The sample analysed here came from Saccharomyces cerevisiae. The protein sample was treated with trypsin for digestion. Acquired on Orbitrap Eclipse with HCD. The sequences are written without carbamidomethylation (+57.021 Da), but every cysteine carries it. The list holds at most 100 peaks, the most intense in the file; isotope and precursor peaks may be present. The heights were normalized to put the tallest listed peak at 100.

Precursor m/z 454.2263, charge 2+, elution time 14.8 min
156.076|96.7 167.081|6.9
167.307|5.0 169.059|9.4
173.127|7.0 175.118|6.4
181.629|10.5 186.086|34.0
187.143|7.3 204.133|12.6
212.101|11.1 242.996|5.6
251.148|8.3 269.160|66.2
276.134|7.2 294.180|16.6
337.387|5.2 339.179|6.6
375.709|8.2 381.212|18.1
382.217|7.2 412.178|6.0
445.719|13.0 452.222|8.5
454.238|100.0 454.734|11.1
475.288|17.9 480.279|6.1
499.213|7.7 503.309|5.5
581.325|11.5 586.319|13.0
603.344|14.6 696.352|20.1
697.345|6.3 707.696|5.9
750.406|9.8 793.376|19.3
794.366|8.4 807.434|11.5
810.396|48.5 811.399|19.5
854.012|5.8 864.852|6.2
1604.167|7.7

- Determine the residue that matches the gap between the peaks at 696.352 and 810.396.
  The difference is 114.044, which corresponds to asparagine (N), residue mass 114.043.

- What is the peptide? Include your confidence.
  PNDTVSFK (0.99)

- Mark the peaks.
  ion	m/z
y(2)	294.180
y(3)	381.212
y(4)	480.279
y(5)	581.325
y(6)	696.352
y(7)	810.396
b(2)	212.101
y(7)-NH3	793.376
prec-NH3^2	445.719
y(3)+i	382.217
y(7)+i	811.399